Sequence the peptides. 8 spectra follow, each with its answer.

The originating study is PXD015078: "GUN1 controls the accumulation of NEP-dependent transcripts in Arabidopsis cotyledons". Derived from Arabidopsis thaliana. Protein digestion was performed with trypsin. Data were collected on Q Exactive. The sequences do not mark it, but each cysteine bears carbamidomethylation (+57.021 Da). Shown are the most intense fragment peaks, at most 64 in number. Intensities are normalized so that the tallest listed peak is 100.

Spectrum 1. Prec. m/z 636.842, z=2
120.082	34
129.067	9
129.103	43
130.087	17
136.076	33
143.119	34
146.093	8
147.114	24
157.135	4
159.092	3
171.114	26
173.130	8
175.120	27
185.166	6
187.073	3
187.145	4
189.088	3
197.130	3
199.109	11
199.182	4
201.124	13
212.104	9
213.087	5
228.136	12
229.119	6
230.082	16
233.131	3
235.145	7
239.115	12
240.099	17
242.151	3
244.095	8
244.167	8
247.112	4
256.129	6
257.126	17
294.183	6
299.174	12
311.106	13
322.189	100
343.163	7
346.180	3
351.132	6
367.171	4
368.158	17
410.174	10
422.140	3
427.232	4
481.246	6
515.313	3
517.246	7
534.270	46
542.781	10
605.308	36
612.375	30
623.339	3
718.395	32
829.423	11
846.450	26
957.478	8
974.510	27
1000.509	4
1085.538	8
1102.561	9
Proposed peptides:
1. AVQQQLAPDFR, confident
What each peak is:
120.082	34	imm. F
129.067	9	n/a
129.103	43	n/a
130.087	17	n/a
136.076	33	n/a
143.119	34	a2
146.093	8	n/a
147.114	24	n/a
157.135	4	n/a
159.092	3	n/a
171.114	26	b2
173.130	8	n/a
175.120	27	y1
185.166	6	n/a
187.073	3	n/a
187.145	4	n/a
189.088	3	n/a
197.130	3	n/a
199.109	11	n/a
199.182	4	n/a
201.124	13	n/a
212.104	9	n/a
213.087	5	int. PD
228.136	12	int. VQ
229.119	6	n/a
230.082	16	n/a
233.131	3	n/a
235.145	7	n/a
239.115	12	n/a
240.099	17	n/a
242.151	3	int. QL
244.095	8	n/a
244.167	8	n/a
247.112	4	n/a
256.129	6	n/a
257.126	17	int. QQ
294.183	6	n/a
299.174	12	b3
311.106	13	n/a
322.189	100	y2
343.163	7	n/a
346.180	3	n/a
351.132	6	n/a
367.171	4	n/a
368.158	17	n/a
410.174	10	n/a
422.140	3	n/a
427.232	4	b4
481.246	6	n/a
515.313	3	n/a
517.246	7	y4-NH3
534.270	46	y4
542.781	10	y9-H2O++
605.308	36	y5
612.375	30	n/a
623.339	3	n/a
718.395	32	y6
829.423	11	y7-NH3
846.450	26	y7
957.478	8	y8-NH3
974.510	27	y8
1000.509	4	n/a
1085.538	8	y9-NH3
1102.561	9	y9

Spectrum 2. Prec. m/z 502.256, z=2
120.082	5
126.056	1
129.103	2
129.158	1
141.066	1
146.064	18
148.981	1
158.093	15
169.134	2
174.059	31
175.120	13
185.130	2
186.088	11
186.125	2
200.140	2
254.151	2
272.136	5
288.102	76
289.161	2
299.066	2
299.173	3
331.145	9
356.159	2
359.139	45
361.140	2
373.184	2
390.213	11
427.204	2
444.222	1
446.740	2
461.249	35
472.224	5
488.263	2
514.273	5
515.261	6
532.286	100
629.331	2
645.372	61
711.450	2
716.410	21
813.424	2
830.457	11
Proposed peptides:
1. [Acetyl]-MNALAATNR, confident
What each peak is:
120.082	5	n/a
126.056	1	n/a
129.103	2	n/a
129.158	1	n/a
141.066	1	n/a
146.064	18	a1
148.981	1	n/a
158.093	15	y1-NH3
169.134	2	n/a
174.059	31	b1
175.120	13	y1
185.130	2	int. AL
186.088	11	int. NA
186.125	2	n/a
200.140	2	n/a
254.151	2	n/a
272.136	5	y2-NH3
288.102	76	b2
289.161	2	y2
299.066	2	n/a
299.173	3	int. NAL
331.145	9	a3
356.159	2	n/a
359.139	45	b3
361.140	2	n/a
373.184	2	y3-NH3
390.213	11	y3
427.204	2	n/a
444.222	1	y4-NH3
446.740	2	n/a
461.249	35	y4
472.224	5	b4
488.263	2	n/a
514.273	5	y5-H2O
515.261	6	y5-NH3
532.286	100	y5
629.331	2	n/a
645.372	61	y6
711.450	2	n/a
716.410	21	y7
813.424	2	y8-NH3
830.457	11	y8

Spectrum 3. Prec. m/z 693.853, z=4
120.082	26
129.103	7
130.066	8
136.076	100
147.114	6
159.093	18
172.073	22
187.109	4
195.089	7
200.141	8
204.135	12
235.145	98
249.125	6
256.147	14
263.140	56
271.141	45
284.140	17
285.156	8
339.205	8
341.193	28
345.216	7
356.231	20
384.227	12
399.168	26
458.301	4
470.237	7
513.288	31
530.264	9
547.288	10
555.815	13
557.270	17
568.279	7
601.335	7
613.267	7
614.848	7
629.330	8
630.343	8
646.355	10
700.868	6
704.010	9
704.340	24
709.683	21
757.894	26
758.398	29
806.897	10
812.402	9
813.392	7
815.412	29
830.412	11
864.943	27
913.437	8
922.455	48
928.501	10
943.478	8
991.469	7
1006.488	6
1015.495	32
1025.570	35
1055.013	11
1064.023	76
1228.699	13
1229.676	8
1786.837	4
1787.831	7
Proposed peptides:
1. VYVGNLPWDVDNGRLEQLFSEHGK, confident
What each peak is:
120.082	26	imm. F
129.103	7	y1-H2O
130.066	8	n/a
136.076	100	imm. Y
147.114	6	y1
159.093	18	imm. W
172.073	22	int. GN
187.109	4	y2-NH3
195.089	7	int. HG
200.141	8	n/a
204.135	12	y2
235.145	98	a2
249.125	6	n/a
256.147	14	int. PW-CO
263.140	56	b2
271.141	45	int. VGN
284.140	17	int. PW
285.156	8	int. GNL
339.205	8	n/a
341.193	28	y3
345.216	7	n/a
356.231	20	n/a
384.227	12	int. VGNL
399.168	26	int. PWD
458.301	4	n/a
470.237	7	y4
513.288	31	n/a
530.264	9	n/a
547.288	10	n/a
555.815	13	n/a
557.270	17	y5
568.279	7	n/a
601.335	7	n/a
613.267	7	int. PWDVD
614.848	7	n/a
629.330	8	b6-NH3
630.343	8	n/a
646.355	10	b6
700.868	6	y12++
704.010	9	n/a
704.340	24	y6
709.683	21	y18+++
757.894	26	y13++
758.398	29	y13++ isotope
806.897	10	y14-NH3++
812.402	9	n/a
813.392	7	n/a
815.412	29	y14++
830.412	11	n/a
864.943	27	y15++
913.437	8	n/a
922.455	48	y16++
928.501	10	n/a
943.478	8	n/a
991.469	7	n/a
1006.488	6	y17-H2O++
1015.495	32	y17++
1025.570	35	n/a
1055.013	11	y18-H2O++
1064.023	76	y18++
1228.699	13	n/a
1229.676	8	n/a
1786.837	4	n/a
1787.831	7	n/a

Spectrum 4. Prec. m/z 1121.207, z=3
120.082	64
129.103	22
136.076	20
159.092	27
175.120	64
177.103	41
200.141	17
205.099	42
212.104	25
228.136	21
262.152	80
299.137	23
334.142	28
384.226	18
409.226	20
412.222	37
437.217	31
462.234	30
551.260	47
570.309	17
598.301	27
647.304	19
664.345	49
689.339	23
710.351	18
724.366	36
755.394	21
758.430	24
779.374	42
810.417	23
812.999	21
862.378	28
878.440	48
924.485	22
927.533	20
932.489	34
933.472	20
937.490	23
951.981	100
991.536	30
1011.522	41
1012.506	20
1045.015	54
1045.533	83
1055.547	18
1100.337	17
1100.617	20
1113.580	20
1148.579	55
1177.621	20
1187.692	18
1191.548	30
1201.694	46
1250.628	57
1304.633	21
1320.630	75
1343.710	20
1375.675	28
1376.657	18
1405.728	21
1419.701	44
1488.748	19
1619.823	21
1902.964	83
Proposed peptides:
1. GFEAGGQNTPSNIWPWSIVGDHSSIYVATDR, probable
What each peak is:
120.082	64	imm. F
129.103	22	n/a
136.076	20	imm. Y
159.092	27	imm. W
175.120	64	y1
177.103	41	a2
200.141	17	int. NI-CO
205.099	42	b2
212.104	25	n/a
228.136	21	int. NI
262.152	80	n/a
299.137	23	int. PSN
334.142	28	b3
384.226	18	n/a
409.226	20	n/a
412.222	37	int. PSNI
437.217	31	n/a
462.234	30	y4
551.260	47	n/a
570.309	17	n/a
598.301	27	int. PSNIW
647.304	19	n/a
664.345	49	n/a
689.339	23	n/a
710.351	18	y13++
724.366	36	y6
755.394	21	n/a
758.430	24	n/a
779.374	42	n/a
810.417	23	y15++
812.999	21	n/a
862.378	28	b9
878.440	48	n/a
924.485	22	y8
927.533	20	n/a
932.489	34	n/a
933.472	20	n/a
937.490	23	n/a
951.981	100	y17++
991.536	30	n/a
1011.522	41	y9
1012.506	20	n/a
1045.015	54	y18++
1045.533	83	n/a
1055.547	18	n/a
1100.337	17	n/a
1100.617	20	n/a
1113.580	20	n/a
1148.579	55	y10
1177.621	20	n/a
1187.692	18	n/a
1191.548	30	n/a
1201.694	46	n/a
1250.628	57	y22++
1304.633	21	n/a
1320.630	75	y12
1343.710	20	n/a
1375.675	28	n/a
1376.657	18	n/a
1405.728	21	n/a
1419.701	44	y13
1488.748	19	n/a
1619.823	21	y15
1902.964	83	y17

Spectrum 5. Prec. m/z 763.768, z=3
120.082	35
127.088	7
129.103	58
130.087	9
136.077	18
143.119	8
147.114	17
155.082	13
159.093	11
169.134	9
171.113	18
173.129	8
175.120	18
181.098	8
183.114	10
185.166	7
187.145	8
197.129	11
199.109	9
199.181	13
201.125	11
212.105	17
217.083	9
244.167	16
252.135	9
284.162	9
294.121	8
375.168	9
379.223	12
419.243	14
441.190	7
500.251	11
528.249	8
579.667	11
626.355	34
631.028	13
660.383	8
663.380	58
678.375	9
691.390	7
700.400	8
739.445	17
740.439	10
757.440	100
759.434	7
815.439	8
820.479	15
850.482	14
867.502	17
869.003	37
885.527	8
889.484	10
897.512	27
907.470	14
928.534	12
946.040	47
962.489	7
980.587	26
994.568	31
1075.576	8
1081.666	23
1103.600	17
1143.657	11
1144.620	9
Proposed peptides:
1. LSTPPGPPVFNTPVKPAAVPFR, confident
What each peak is:
120.082	35	imm. F
127.088	7	n/a
129.103	58	n/a
130.087	9	n/a
136.077	18	n/a
143.119	8	n/a
147.114	17	n/a
155.082	13	n/a
159.093	11	n/a
169.134	9	n/a
171.113	18	n/a
173.129	8	a2
175.120	18	y1
181.098	8	n/a
183.114	10	b2-H2O
185.166	7	n/a
187.145	8	n/a
197.129	11	n/a
199.109	9	n/a
199.181	13	n/a
201.125	11	b2
212.105	17	n/a
217.083	9	n/a
244.167	16	n/a
252.135	9	int. PPG
284.162	9	b3-H2O
294.121	8	n/a
375.168	9	n/a
379.223	12	y7++
419.243	14	y3
441.190	7	n/a
500.251	11	n/a
528.249	8	n/a
579.667	11	n/a
626.355	34	n/a
631.028	13	n/a
660.383	8	y6
663.380	58	y19+++
678.375	9	n/a
691.390	7	n/a
700.400	8	n/a
739.445	17	n/a
740.439	10	n/a
757.440	100	y7
759.434	7	n/a
815.439	8	n/a
820.479	15	y15++
850.482	14	n/a
867.502	17	n/a
869.003	37	y16++
885.527	8	y8
889.484	10	n/a
897.512	27	y17++
907.470	14	n/a
928.534	12	n/a
946.040	47	y18++
962.489	7	n/a
980.587	26	n/a
994.568	31	y19++
1075.576	8	n/a
1081.666	23	y10
1103.600	17	n/a
1143.657	11	n/a
1144.620	9	n/a

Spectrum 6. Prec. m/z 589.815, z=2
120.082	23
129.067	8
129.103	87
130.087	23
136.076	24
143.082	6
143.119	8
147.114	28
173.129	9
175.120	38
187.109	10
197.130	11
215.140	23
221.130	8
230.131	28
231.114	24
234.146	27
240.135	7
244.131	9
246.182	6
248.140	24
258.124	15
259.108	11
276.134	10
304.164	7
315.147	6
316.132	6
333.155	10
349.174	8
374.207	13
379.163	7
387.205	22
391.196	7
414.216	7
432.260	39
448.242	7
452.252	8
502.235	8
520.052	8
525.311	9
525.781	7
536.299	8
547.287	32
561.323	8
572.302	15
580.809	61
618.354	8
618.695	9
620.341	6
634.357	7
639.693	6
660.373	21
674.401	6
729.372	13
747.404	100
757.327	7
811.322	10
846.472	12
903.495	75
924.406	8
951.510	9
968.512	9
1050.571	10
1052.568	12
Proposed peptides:
1. QFGVSIDKER, confident
What each peak is:
120.082	23	imm. F
129.067	8	n/a
129.103	87	n/a
130.087	23	n/a
136.076	24	n/a
143.082	6	n/a
143.119	8	n/a
147.114	28	n/a
173.129	9	n/a
175.120	38	y1
187.109	10	int. VS
197.130	11	n/a
215.140	23	n/a
221.130	8	n/a
230.131	28	n/a
231.114	24	n/a
234.146	27	n/a
240.135	7	n/a
244.131	9	int. DK
246.182	6	n/a
248.140	24	a2
258.124	15	b2-H2O
259.108	11	b2-NH3
276.134	10	b2
304.164	7	y2
315.147	6	b3-H2O
316.132	6	b3-NH3
333.155	10	b3
349.174	8	n/a
374.207	13	y6++
379.163	7	n/a
387.205	22	n/a
391.196	7	n/a
414.216	7	b4-H2O
432.260	39	y3
448.242	7	n/a
452.252	8	y8++
502.235	8	b5-NH3
520.052	8	n/a
525.311	9	n/a
525.781	7	y9++
536.299	8	n/a
547.287	32	y4
561.323	8	n/a
572.302	15	n/a
580.809	61	p-H2O++
618.354	8	n/a
618.695	9	n/a
620.341	6	n/a
634.357	7	n/a
639.693	6	n/a
660.373	21	y5
674.401	6	n/a
729.372	13	n/a
747.404	100	y6
757.327	7	n/a
811.322	10	n/a
846.472	12	y7
903.495	75	y8
924.406	8	n/a
951.510	9	n/a
968.512	9	n/a
1050.571	10	y9
1052.568	12	n/a

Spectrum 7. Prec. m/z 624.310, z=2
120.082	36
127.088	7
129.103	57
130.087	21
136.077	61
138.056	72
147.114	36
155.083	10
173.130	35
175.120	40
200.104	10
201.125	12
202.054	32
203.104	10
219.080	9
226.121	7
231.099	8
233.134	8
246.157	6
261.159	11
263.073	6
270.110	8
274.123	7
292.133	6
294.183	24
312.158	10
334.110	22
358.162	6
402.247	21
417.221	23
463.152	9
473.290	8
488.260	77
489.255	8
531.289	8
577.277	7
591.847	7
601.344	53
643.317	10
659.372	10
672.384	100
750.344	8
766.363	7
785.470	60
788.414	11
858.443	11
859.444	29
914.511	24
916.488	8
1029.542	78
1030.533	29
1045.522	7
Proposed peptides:
1. AM[Oxidation]DELAIAGNAR, confident
What each peak is:
120.082	36	n/a
127.088	7	n/a
129.103	57	n/a
130.087	21	n/a
136.077	61	n/a
138.056	72	n/a
147.114	36	n/a
155.083	10	b2-CH4SO
173.130	35	n/a
175.120	40	y1
200.104	10	n/a
201.125	12	n/a
202.054	32	n/a
203.104	10	n/a
219.080	9	b2
226.121	7	n/a
231.099	8	n/a
233.134	8	n/a
246.157	6	y2
261.159	11	n/a
263.073	6	int. M[Oxidation]D
270.110	8	b3-CH4SO
274.123	7	n/a
292.133	6	n/a
294.183	24	n/a
312.158	10	n/a
334.110	22	b3
358.162	6	int. DEL
402.247	21	n/a
417.221	23	y4
463.152	9	b4
473.290	8	n/a
488.260	77	y5
489.255	8	n/a
531.289	8	n/a
577.277	7	n/a
591.847	7	n/a
601.344	53	y6
643.317	10	n/a
659.372	10	n/a
672.384	100	y7
750.344	8	n/a
766.363	7	n/a
785.470	60	y8
788.414	11	n/a
858.443	11	n/a
859.444	29	n/a
914.511	24	y9
916.488	8	n/a
1029.542	78	y10
1030.533	29	n/a
1045.522	7	n/a

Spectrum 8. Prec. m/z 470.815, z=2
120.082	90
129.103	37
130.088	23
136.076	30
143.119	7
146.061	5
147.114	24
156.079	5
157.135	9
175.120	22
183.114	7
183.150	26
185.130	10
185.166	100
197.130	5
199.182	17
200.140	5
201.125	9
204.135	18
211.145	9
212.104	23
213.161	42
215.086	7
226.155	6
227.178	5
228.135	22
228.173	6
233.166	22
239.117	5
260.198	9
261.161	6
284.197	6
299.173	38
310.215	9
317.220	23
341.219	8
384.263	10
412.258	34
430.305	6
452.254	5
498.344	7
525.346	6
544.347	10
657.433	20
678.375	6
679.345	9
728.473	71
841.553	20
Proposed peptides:
1. VLAINILGK, confident
What each peak is:
120.082	90	n/a
129.103	37	y1-H2O
130.088	23	y1-NH3
136.076	30	n/a
143.119	7	n/a
146.061	5	n/a
147.114	24	y1
156.079	5	n/a
157.135	9	int. LA-CO
175.120	22	n/a
183.114	7	n/a
183.150	26	n/a
185.130	10	int. LA
185.166	100	a2
197.130	5	n/a
199.182	17	int. IL-CO
200.140	5	int. IN-CO
201.125	9	n/a
204.135	18	y2
211.145	9	n/a
212.104	23	n/a
213.161	42	b2
215.086	7	n/a
226.155	6	n/a
227.178	5	int. IL
228.135	22	int. IN
228.173	6	n/a
233.166	22	n/a
239.117	5	n/a
260.198	9	n/a
261.161	6	n/a
284.197	6	b3
299.173	38	int. AIN
310.215	9	n/a
317.220	23	y3
341.219	8	int. INI
384.263	10	n/a
412.258	34	int. LAIN
430.305	6	y4
452.254	5	n/a
498.344	7	n/a
525.346	6	n/a
544.347	10	y5
657.433	20	y6
678.375	6	n/a
679.345	9	n/a
728.473	71	y7
841.553	20	y8